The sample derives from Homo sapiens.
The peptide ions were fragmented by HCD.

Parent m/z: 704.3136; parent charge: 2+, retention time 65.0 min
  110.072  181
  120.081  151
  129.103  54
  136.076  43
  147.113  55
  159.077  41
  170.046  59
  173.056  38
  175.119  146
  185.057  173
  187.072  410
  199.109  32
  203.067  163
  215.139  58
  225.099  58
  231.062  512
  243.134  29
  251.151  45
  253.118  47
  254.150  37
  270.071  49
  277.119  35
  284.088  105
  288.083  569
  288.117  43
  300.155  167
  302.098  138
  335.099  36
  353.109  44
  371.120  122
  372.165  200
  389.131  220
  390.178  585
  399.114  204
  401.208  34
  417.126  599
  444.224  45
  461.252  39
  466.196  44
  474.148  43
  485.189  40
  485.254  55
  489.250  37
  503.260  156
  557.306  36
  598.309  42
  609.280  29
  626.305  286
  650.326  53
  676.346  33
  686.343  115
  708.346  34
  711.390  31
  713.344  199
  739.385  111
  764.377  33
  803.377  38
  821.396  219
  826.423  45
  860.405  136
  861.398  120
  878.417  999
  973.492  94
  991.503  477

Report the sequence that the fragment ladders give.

Precursor m/z 704.3136, charge 2+, neutral mass 1406.613 Da.

Start at 19.018 (water plus a proton) and follow the y series from the C-terminus:
y2 253.118: +234.100 = a mass that would fit A + Y, or F + S, or H + P
y3 390.178: +137.060 = H
y4 503.260: +113.082 = L/I
y5 650.326: +147.066 = F
y6 764.377: +114.051 = N
y7 821.396: +57.019 = G
y8 878.417: +57.021 = G
y9 991.503: +113.086 = L/I
Step from the final y ion to the whole peptide (MH+): 416.12 = a gap (residues unknown)

b series read N-terminus first; origin at a proton (1.007):
b2 231.062: +230.055 = perhaps D + D
b3 288.083: +57.021 = G
b4 417.126: +129.043 = E

Result: [230.055]GELGGNFLH[234.100], incomplete where a mass is shown. L stands for leucine or isoleucine, which have the same mass.

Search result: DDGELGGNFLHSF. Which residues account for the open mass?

- DD: calculated 230.054, observed 230.055
- SF: calculated 234.100, observed 234.100
Calculated mass 1406.610 Da; observed 1406.613 Da.

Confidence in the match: almost certain
Marked peaks:
878.417: y8
417.126: b4
390.178: y3
288.083: b3
231.062: b2
991.503: y9
187.072: int GE
389.131: a4
821.396: y7
399.114: b4-H2O
372.165: y3-H2O
110.072: imm. H
300.155: int GEL
203.067: a2
503.260: y4
120.081: imm. F
302.098: int DGE
860.405: y8-H2O
861.398: y8-NH3
284.088: int DGE-H2O
973.492: y9-H2O
215.139: int EL-CO
225.099: int HS
485.254: y4-H2O
650.326: y5
270.071: b3-H2O
253.118: y2
251.151: int LH
159.077: int GE-CO
173.056: int DG
764.377: y6
243.134: int EL